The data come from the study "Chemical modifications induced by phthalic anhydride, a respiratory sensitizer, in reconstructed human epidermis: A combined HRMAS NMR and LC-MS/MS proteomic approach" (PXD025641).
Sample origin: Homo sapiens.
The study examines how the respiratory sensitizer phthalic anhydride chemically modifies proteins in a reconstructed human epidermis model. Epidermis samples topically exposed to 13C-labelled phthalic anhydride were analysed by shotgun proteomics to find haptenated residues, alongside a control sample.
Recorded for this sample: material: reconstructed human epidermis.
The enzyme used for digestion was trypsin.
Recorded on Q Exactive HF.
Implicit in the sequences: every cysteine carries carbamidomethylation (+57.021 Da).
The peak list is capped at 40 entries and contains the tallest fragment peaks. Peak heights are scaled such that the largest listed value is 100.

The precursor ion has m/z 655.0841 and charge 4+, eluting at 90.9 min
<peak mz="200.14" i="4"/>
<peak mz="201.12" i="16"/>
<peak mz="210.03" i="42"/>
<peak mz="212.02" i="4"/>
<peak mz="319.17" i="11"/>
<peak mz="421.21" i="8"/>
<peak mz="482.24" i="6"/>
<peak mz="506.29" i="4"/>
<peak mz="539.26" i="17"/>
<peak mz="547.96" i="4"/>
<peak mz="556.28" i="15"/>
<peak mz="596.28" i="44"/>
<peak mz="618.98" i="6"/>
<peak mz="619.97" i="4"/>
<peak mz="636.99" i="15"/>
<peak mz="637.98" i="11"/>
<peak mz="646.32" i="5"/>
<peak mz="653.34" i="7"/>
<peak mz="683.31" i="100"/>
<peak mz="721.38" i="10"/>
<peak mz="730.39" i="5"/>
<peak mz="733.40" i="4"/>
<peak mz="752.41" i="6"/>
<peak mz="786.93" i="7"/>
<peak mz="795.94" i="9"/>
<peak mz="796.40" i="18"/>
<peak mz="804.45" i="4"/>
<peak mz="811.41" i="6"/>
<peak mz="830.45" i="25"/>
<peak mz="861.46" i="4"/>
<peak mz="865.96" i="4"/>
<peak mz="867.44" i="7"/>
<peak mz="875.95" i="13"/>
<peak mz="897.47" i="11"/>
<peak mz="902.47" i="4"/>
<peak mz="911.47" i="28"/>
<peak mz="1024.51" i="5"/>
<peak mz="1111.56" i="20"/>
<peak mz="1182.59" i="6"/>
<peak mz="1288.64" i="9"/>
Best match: SLYGLGGSKRISIGGGSCAISGGYGSR
Confidence in the match: fairly confident, 90%
Modifications: only the fixed ones
Formula: C110H181N35O37S
Monoisotopic mass: 2616.3078 Da
Error: -0.2 ppm
Intensity explained: 54%
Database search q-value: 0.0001
Residues whose order the peaks leave open: S1-L2, Y3-G4, L5-G16, G25-R27
Fragment annotation:
y3	319.17
y4	482.24
y5	539.26
y6	596.28
y7	683.31
y8	796.40
b2	201.12
b4	421.21
b16^2	752.41
b17^2	795.94
b18^2	875.95
b19^2	911.47
b17-H2O^2	786.93
b19-H2O^2	902.47